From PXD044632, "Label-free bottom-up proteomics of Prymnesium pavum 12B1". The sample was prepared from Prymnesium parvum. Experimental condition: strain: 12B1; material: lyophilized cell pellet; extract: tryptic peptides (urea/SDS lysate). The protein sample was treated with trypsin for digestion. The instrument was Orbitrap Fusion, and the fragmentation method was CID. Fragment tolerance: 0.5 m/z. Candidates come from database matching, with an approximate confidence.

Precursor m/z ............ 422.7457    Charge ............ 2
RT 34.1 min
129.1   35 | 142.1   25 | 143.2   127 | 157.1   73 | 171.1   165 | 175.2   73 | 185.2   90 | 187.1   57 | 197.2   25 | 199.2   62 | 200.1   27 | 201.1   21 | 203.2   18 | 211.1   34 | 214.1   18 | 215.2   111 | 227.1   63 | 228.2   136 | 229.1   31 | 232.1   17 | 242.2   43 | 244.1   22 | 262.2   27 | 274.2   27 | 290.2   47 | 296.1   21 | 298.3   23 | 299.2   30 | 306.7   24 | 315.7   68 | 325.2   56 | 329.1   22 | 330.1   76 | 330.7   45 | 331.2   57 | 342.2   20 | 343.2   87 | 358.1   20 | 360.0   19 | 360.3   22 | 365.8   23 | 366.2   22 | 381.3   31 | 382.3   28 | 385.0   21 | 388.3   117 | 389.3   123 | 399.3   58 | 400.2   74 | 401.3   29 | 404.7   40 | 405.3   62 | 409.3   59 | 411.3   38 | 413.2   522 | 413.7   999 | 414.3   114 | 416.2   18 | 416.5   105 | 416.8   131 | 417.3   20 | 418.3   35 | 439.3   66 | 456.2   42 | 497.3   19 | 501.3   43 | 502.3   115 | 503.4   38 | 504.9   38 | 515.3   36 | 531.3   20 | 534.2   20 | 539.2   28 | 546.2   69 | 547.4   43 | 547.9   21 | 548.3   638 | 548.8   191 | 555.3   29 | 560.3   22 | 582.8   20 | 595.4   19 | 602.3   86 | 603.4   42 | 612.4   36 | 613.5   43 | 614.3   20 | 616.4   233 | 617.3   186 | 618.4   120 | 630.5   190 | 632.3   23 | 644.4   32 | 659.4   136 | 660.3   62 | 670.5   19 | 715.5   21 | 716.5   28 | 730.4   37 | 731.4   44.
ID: LTQLVDR (0.99)
Precursor mass error: -5.4 ppm | Backbone bonds with an ion: 6 of 6
Fragment ions:
157.1 y1-18
175.2 y1
197.2 b2-18
215.2 b2
290.2 y2
325.2 b3-18
343.2 b3
389.3 y3
413.7 precursor-18^2+
439.3 b4-17
456.2 b4
502.3 y4
503.4 y4 isotope
555.3 b5
612.4 y5-18
630.5 y5
731.4 y6